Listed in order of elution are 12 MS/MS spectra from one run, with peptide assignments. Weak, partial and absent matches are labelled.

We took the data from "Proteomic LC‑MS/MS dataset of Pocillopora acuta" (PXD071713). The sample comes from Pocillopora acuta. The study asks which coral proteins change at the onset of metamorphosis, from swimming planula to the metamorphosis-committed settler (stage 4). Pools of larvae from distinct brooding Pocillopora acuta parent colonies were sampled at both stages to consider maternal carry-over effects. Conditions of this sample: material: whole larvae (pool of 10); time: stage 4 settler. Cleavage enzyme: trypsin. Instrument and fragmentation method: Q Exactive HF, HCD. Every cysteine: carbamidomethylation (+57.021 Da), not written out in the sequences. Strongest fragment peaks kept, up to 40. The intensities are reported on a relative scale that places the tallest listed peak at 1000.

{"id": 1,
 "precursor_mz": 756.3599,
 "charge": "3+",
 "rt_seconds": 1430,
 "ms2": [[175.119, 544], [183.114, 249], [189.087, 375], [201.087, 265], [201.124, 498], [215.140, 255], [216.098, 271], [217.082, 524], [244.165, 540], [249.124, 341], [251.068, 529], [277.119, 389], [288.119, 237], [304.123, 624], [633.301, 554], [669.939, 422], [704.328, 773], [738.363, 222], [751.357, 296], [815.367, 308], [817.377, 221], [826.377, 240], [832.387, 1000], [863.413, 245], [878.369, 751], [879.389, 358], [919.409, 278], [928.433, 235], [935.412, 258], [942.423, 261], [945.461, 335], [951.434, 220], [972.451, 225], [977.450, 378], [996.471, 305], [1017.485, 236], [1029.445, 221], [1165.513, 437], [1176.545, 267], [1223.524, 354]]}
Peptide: VVEKEFNM(+15.99)DDVIQASQENR (very likely, 90%)
Modifications: oxidation on M8; Formula: C94H151N27O36S; Neutral mass: 2266.058 Da; Residues the ladder does not order: V1-D10, S15-N18
Interpreted peaks: 175.119 [y1]; 633.301 [y5]; 704.328 [y6]; 815.367 [y7-NH3]; 832.387 [y7]; 928.433 [y8-NH3]; 945.461 [y8]; 1223.524 [b10]

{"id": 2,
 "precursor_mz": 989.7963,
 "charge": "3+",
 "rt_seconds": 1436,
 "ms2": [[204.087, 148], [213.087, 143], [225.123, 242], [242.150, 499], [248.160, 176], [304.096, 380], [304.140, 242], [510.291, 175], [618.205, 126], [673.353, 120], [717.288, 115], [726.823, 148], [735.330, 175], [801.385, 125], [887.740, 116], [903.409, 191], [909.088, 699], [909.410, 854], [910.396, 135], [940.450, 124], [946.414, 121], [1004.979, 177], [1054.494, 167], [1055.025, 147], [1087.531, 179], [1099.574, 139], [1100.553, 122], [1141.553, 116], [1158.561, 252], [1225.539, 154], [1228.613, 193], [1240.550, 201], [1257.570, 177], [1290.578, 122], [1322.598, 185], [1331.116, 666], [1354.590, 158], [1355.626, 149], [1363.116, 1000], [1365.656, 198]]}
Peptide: IQPDEM(+15.99)EVEEEKQHEGIQQYYVTK at M+1 (very likely, 85%); or something unlisted (long shot, 15%)
Modifications: oxidation on M6; Formula: C128H196N32O47S; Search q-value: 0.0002; Neutral mass: 2966.367 Da (M+1 peak); Residues the ladder does not order: I1-Q2, P3-V8, E10-H14, G16-Q19, Y21-V22, T23-K24
Interpreted peaks: 225.123 [b2-NH3]; 242.150 [b2]; 248.160 [y2]; 510.291 [y4]; 618.205 [internal PDEM(+15.99)E]; 673.353 [y5]; 940.450 [y15^2]; 1004.979 [y16^2]; 1099.574 [y9]; 1228.613 [y10]; 1331.116 [y22-CH4SO^2]; 1354.590 [y22-NH3^2]; 1363.116 [y22^2]

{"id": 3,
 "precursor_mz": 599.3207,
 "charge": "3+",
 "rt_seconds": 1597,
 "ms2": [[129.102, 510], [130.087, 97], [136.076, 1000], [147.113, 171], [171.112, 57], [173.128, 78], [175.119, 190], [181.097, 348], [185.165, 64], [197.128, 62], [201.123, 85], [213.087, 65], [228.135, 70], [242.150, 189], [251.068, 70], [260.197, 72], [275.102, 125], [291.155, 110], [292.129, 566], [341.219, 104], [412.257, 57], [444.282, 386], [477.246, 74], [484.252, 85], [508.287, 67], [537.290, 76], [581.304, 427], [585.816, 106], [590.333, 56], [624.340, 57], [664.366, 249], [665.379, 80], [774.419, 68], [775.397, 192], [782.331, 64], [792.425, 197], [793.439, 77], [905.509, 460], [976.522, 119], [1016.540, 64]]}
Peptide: IQVAPDPPPGQIPPPDR at M+2 (near certain, 99%)
Modifications: none; Formula: C81H128N22O24; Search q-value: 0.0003; Neutral mass: 1794.940 Da (M+2 peak); Residues the ladder does not order: I1-Q2, P5-D6, P9-I12, P14-D16
Interpreted peaks: 175.119 [y1]; 242.150 [b2]; 291.155 [y5^2]; 341.219 [b3]; 412.257 [b4]; 477.246 [internal PPPGQ]; 484.252 [y4]; 537.290 [y10^2]; 581.304 [y5]; 585.816 [y11^2]; 590.333 [internal PPPGQI]; 624.340 [b6]; 976.522 [y9]

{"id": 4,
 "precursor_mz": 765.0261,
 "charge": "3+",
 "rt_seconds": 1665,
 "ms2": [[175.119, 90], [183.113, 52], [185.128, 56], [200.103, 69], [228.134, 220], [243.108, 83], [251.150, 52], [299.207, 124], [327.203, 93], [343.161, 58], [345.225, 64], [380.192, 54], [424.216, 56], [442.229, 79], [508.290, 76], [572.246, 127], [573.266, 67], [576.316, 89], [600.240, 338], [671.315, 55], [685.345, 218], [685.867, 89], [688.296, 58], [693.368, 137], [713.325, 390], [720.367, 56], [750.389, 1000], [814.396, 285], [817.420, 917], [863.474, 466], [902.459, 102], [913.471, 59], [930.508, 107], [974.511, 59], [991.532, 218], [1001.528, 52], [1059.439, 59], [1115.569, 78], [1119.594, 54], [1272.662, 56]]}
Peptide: VGAVDMDDQQNQQIGGQYGIR at M+1 (very likely, 90%); or VGAVDMDDQQN(+0.98)QQIGGQYGIR (long shot, 5%)
Deamidation and a 13C precursor both add about 1 Da.
Modifications: none; Formula: C94H150N30O35S; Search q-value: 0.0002; Neutral mass: 2292.056 Da (M+1 peak); Residues the ladder does not order: V1-A3, D8-Q10, G16-Q17, G19-I20
Interpreted peaks (top candidate): 175.119 [y1]; 228.134 [b3]; 243.108 [internal QN]; 299.207 [a4]; 327.203 [b4]; 343.161 [internal GAVD]; 345.225 [y3]; 424.216 [b5-H2O]; 442.229 [b5]; 508.290 [y4]; 573.266 [b6]; 688.296 [b7]; 693.368 [y6]; 750.389 [y7]; 863.474 [y8]; 974.511 [y9-NH3]; 991.532 [y9]; 1059.439 [b10]; 1119.594 [y10]

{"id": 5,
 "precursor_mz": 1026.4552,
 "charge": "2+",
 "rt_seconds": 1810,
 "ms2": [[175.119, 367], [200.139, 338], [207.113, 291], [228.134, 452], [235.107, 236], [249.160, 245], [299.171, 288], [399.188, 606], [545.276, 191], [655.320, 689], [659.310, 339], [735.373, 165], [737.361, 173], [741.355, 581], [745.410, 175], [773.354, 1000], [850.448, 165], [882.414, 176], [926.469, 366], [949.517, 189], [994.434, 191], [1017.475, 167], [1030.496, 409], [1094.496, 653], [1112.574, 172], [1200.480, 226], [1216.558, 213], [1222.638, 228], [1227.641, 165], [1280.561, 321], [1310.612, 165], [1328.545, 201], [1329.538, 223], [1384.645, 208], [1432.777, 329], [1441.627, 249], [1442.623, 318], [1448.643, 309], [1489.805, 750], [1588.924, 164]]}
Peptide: YIDGGPPAGEPDM(+15.99)SSSIWR at M+1 (very likely, 90%)
Modifications: oxidation on M13; Formula: C89H131N23O31S; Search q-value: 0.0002; Neutral mass: 2050.896 Da (M+1 peak); Residues the ladder does not order: Y1-G5, P7-A8, G9-E10, P11-D12, S14-W18
Interpreted peaks: 175.119 [y1]; 249.160 [a2]; 735.373 [y6]; 741.355 [y14-CH4SO^2]; 773.354 [y14^2]; 882.414 [y7]; 1030.496 [y9-CH4SO]; 1094.496 [y9]; 1216.558 [y11-CH4SO]; 1280.561 [y11]; 1384.645 [y13-CH4SO]; 1448.643 [y13]

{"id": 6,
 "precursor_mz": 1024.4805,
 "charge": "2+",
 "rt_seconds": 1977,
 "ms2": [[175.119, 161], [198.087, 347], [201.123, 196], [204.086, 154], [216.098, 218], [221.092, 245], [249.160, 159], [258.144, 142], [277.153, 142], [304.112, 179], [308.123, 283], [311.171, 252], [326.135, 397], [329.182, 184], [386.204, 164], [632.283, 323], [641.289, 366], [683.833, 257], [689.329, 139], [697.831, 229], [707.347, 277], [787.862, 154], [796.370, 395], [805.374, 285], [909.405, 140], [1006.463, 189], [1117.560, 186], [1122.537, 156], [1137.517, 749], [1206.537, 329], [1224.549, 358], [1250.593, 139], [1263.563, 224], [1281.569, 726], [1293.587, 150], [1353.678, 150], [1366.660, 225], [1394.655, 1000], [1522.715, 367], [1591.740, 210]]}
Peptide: SYKVEFSNDGSTFQFYK at M+1 (toss-up, 60%); or something unlisted (toss-up, 40%)
Neutral mass: 2046.946 Da (M+1 peak)
Interpreted peaks: 1206.537 [y10]; 1293.587 [y11]

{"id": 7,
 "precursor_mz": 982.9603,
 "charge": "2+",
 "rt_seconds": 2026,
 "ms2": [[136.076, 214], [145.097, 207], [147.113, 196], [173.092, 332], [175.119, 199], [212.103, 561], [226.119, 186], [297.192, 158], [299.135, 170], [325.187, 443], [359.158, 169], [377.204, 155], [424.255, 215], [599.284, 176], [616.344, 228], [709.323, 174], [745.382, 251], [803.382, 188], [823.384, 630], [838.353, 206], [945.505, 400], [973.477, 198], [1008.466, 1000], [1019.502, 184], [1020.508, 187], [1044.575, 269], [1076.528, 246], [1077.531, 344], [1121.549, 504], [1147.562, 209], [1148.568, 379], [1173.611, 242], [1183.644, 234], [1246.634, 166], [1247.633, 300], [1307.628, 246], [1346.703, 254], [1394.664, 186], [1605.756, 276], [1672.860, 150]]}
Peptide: TAADPNSWIGLECTATEK at M+1 (near certain, 99%)
Modifications: only the fixed ones; Formula: C83H130N22O31S; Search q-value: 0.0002; Neutral mass: 1963.906 Da (M+1 peak); Residues the ladder does not order: T1-A2, A3-D4, P5-N6, G10-L11, C13-A15, T16-E17
Interpreted peaks: 145.097 [a2]; 147.113 [y1]; 173.092 [b2]; 226.119 [b3-H2O]; 299.135 [internal PNS]; 359.158 [b4]; 377.204 [y3]; 709.323 [y6]; 803.382 [y14^2]; 838.353 [y7]; 1008.466 [y9]; 1121.549 [y10]; 1307.628 [y11]; 1394.664 [y12]; 1605.756 [y14]

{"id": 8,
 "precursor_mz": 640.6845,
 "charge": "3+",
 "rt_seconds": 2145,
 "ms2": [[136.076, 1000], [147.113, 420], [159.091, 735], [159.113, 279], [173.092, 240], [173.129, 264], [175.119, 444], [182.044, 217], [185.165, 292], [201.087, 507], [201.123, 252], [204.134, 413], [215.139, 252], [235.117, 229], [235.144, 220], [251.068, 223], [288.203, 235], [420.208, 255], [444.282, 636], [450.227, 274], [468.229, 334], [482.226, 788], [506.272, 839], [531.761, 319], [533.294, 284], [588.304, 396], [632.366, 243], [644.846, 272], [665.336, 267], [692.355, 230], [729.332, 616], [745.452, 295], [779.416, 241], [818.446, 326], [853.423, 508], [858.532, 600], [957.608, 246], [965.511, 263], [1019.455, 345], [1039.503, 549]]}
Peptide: N(+0.98)GM(+15.99)RPGVPHVLLVITDGK (toss-up, 50%); or N(+0.98)GMRP(+15.99)GVPHVLLVITDGK (toss-up, 45%)
Too few site-determining ions to place the modification firmly.
Neutral mass: 1919.032 Da
Interpreted peaks (top candidate): 147.113 [y1]; 204.134 [y2]; 420.208 [y4]; 482.226 [b9^2]; 531.761 [b10^2]; 533.294 [y5]; 588.304 [b11^2]; 632.366 [y6]; 644.846 [b12^2]; 665.336 [b7-CH4SO]; 729.332 [b7]; 745.452 [y7]; 858.532 [y8]; 957.608 [y9]

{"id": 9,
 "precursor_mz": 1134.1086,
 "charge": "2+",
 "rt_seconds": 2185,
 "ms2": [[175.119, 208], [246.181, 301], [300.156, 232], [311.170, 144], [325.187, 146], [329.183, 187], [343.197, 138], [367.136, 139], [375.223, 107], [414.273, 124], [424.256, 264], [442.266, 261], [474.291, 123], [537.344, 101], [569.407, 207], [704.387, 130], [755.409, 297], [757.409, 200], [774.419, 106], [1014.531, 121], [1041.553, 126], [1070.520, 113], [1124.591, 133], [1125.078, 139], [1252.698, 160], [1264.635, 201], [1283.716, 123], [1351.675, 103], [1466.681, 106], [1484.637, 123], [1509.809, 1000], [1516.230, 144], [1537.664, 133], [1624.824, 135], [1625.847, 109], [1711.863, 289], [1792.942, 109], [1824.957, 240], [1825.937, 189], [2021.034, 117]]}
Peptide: IAGTVLSDPELRPQWEVEVK at M+1 (near certain, 99%)
Modifications: none; Formula: C102H164N26O32; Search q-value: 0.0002; Neutral mass: 2266.203 Da (M+1 peak); Residues the ladder does not order: I1-A2, G3-T4, P9-E10, L11-R12, P13-E16, V19-K20
Interpreted peaks: 246.181 [y2]; 325.187 [b4-H2O]; 329.183 [internal AGTV]; 343.197 [b4]; 375.223 [y3]; 414.273 [a5]; 424.256 [b5-H2O]; 442.266 [b5]; 474.291 [y4]; 537.344 [b6-H2O]; 755.409 [y12^2]; 757.409 [b8]; 1014.531 [y8]; 1041.553 [y18^2]; 1124.591 [precursor-H2O^2]; 1125.078 [precursor-NH3^2]; 1252.698 [b12]; 1283.716 [y10]; 1509.809 [y12]; 1624.824 [y13]; 1711.863 [y14]; 1792.942 [b16]; 1824.957 [y15]; 2021.034 [b18]

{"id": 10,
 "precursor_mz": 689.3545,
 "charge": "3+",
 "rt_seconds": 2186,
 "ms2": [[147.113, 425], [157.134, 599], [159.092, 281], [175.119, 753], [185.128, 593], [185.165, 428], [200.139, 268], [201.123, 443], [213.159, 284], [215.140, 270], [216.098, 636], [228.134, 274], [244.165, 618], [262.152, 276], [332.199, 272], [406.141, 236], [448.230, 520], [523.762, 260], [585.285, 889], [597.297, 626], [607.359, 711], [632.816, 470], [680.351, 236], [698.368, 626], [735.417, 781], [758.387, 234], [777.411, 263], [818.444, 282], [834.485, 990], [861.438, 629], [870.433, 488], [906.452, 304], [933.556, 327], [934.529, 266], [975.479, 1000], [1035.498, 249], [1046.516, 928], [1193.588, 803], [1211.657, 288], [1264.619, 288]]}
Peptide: LEVAM(+15.99)KIAFANYLHWSR at M+1 (very likely, 90%)
Modifications: oxidation on M5; Formula: C96H145N25O24S; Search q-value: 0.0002; Neutral mass: 2065.042 Da (M+1 peak); Residues the ladder does not order: L1-I7
Interpreted peaks: 157.134 [internal IA-CO]; 159.092 [immonium W]; 175.119 [y1]; 185.128 [internal IA]; 215.140 [a2]; 262.152 [y2]; 332.199 [internal IAF]; 448.230 [y3]; 523.762 [y8^2]; 585.285 [y4]; 597.297 [y9^2]; 632.816 [y10^2]; 698.368 [y5]; 861.438 [y6]; 975.479 [y7]; 1046.516 [y8]; 1193.588 [y9]; 1264.619 [y10]

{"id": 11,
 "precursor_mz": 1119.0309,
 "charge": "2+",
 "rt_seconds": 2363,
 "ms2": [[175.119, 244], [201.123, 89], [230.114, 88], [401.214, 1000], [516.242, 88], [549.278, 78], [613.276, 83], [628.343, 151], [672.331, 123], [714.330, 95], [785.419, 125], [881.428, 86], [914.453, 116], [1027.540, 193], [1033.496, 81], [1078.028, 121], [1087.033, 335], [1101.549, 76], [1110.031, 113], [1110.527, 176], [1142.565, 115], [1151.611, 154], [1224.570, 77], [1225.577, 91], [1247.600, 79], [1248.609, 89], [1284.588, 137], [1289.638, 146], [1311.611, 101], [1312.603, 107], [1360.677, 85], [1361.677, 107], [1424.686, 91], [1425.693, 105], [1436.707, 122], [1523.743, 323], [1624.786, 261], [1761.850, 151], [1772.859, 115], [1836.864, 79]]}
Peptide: GEYALSLDIFKDESYGEGSR at M+1 (toss-up, 50%); or something unlisted (toss-up, 50%)
Neutral mass: 2236.047 Da (M+1 peak)
Interpreted peaks: 175.119 [y1]; 516.242 [b5-H2O]; 1110.031 [precursor-NH3^2]; 1110.527 [precursor-NH3^2 M+1]

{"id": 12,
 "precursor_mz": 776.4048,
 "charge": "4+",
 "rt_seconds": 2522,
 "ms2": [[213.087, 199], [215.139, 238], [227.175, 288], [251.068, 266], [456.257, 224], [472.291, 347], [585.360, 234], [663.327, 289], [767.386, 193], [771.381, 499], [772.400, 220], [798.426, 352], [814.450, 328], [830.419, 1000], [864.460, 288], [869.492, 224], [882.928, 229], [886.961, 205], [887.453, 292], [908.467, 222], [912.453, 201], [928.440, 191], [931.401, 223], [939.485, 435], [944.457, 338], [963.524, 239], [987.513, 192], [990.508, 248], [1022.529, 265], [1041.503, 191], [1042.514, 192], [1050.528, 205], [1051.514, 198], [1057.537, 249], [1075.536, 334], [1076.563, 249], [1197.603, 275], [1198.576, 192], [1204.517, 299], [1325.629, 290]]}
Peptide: LLAVEGCSNIASILPDEDKETLLM(+15.99)PTVR at M+2 (toss-up, 40%); or something unlisted (toss-up, 60%)
Neutral mass: 3101.590 Da (M+2 peak)
Interpreted peaks: 227.175 [b2]; 472.291 [y4]; 830.419 [b8]; 886.961 [y15^2]; 944.457 [b9]; 1022.529 [y18^2]; 1057.537 [b10]; 1197.603 [b12-H2O]; 1198.576 [b12-NH3]